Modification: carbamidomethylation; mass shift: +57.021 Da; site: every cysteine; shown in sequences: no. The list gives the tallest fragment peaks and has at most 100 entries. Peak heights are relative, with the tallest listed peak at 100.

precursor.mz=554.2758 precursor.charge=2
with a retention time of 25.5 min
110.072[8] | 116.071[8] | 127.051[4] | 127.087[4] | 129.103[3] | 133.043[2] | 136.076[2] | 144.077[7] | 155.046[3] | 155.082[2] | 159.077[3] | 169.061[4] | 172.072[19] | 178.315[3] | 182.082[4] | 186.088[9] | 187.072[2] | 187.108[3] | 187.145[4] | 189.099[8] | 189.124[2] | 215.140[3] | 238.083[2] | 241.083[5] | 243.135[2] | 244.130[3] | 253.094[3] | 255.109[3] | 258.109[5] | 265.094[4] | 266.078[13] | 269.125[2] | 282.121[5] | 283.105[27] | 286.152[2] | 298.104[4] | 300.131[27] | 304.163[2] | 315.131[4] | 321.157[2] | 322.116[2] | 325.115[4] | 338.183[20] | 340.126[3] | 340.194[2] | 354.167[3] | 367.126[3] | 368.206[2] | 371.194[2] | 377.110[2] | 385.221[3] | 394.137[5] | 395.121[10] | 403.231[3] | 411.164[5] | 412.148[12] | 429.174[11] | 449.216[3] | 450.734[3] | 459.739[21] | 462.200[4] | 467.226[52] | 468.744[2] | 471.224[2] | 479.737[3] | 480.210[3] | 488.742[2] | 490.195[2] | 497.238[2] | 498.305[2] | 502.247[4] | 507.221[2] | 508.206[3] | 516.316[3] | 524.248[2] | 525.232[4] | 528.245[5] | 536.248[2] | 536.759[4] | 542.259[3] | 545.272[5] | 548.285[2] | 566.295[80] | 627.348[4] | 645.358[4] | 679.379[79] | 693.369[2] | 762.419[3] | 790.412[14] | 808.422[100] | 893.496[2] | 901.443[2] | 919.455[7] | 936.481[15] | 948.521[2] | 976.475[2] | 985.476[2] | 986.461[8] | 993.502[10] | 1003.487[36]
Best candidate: NGQELVERY
Est. probability: 99%
Molecular formula: C47H74N14O17 | Share of listed intensity explained: 70% | Cleavages seen: 8 of 8 | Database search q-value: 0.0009 | Protein: Glypican-3 (GPC3, P51654) | Position in protein: 424-432 | Species: Homo sapiens | Residues whose order the peaks leave open: none
Peak labels:
ion	m/z
y6	808.422
y4	566.295
y5	679.379
y3	467.226
b3	300.131
b3-NH3	283.105
y7-H2O++	459.739
y2	338.183
b2	172.072
y7	936.481
y6-H2O	790.412
b4-NH3	412.148
b4	429.174
y8	993.502
internal-GQ	186.088
a2	144.077
y7-NH3	919.455
internal-QE	258.109
b4-H2O	411.164
precursor-H2O++	545.272
b3-H2O	282.121
internal-GQE	315.131
b5-NH3	525.232
y1	182.082
y3-H2O	449.216
internal-VER	385.221
b2-NH3	155.046
b5	542.259
internal-EL-CO	215.140
imm(Y)	136.076
internal-LVER	498.305
y8-NH3++	488.742
internal-ER	286.152
y2-NH3	321.157
y8-NH3	976.475
internal-EL	243.135
y5++	340.194
y4-H2O	548.285
y7++	468.744
b5-H2O	524.248
internal-QEL	371.194

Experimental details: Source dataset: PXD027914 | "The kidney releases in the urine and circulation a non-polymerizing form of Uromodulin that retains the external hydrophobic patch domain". The sample analysed here came from Homo sapiens. The protease used was chymotrypsin. These are HCD spectra.